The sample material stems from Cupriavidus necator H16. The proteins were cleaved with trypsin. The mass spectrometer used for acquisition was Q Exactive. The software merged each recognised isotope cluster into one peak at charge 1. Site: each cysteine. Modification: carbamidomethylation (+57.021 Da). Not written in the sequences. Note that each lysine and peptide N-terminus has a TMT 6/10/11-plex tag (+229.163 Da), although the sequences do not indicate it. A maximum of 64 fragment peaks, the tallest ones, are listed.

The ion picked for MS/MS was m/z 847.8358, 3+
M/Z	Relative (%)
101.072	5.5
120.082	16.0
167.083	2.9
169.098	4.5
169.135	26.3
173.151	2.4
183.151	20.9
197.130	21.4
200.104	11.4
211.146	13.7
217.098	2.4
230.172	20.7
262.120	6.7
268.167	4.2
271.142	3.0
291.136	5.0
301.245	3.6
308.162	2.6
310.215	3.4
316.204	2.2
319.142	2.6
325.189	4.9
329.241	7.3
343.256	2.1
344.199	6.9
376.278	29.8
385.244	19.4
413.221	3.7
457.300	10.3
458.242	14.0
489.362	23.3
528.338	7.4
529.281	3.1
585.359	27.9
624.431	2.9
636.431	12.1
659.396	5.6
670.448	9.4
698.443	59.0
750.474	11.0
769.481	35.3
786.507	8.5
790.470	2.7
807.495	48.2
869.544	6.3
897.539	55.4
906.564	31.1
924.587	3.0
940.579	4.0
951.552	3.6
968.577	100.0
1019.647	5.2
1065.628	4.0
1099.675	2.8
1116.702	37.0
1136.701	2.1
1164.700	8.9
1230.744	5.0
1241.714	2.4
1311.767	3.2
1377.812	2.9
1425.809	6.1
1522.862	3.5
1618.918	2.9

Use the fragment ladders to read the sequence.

The precursor at m/z 847.8358, charge 3+, has a neutral mass of 2540.486 Da.

From a start of water plus a proton (19.018), the y ions read from the C-terminal end:
y1 376.278: +357.260 = K(+229.16)
y2 489.362: +113.084 = L/I
y3 636.431: +147.069 = F
y4 750.474: +114.043 = N
y5 807.495: +57.021 = G
y6 906.564: +99.069 = V
y7 1019.647: +113.083 = L/I
y8 1116.702: +97.055 = P
y9 1230.744: +114.042 = N
y10 1377.812: +147.068 = F
Interval from the last y ion to the full peptide (MH+): 1163.68 = a gap, not read here

From a start of one proton (1.007), the b ions read from the N-terminal end:
b1 329.241: +328.234 = V with the terminal +229.16
b2 457.300: +128.059 = Q
b3 528.338: +71.038 = A
b4 585.359: +57.021 = G
b5 698.443: +113.084 = L/I
b6 769.481: +71.038 = A
b7 897.539: +128.058 = Q
b8 968.577: +71.038 = A
b9 1065.628: +97.051 = P
b10 1164.700: +99.072 = V
b11 1311.767: +147.067 = F
b12 1425.809: +114.042 = N
b13 1522.862: +97.053 = P

The peptide that matches is VQAGLAQAPVFNPIVGNFLK, with a calculated mass of 2540.488 Da. Telling L from I takes more than these masses.

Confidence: confident
Labelled peaks: 101.072: imm(Q); 120.082: imm(F); 169.098: int(AP); 169.135: int(PV-CO); 183.151: int(PI-CO); 197.130: int(PV); 200.104: int(QA); 211.146: int(PI); 230.172: intact tag; 262.120: int(FN); 268.167: int(APV); 271.142: int(AQA); 301.245: a1; 310.215: int(PIV); 319.142: int(GNF); 325.189: int(NPI); 329.241: b1; 344.199: int(PVF); 376.278: y1; 457.300: b2; 458.242: int(PVFN); 489.362: y2; 528.338: b3; 585.359: b4; 636.431: y3; 670.448: a5; 698.443: b5; 750.474: y4; 769.481: b6; 790.470: y5-NH3; 807.495: y5; 869.544: a7; 897.539: b7; 906.564: y6; 940.579: a8; 951.552: b8-NH3; 968.577: b8; 1019.647: y7; 1065.628: b9; 1099.675: y8-NH3; 1116.702: y8; 1136.701: a10; 1164.700: b10; 1230.744: y9; 1311.767: b11; 1377.812: y10; 1425.809: b12; 1522.862: b13; 1618.918: b14-NH3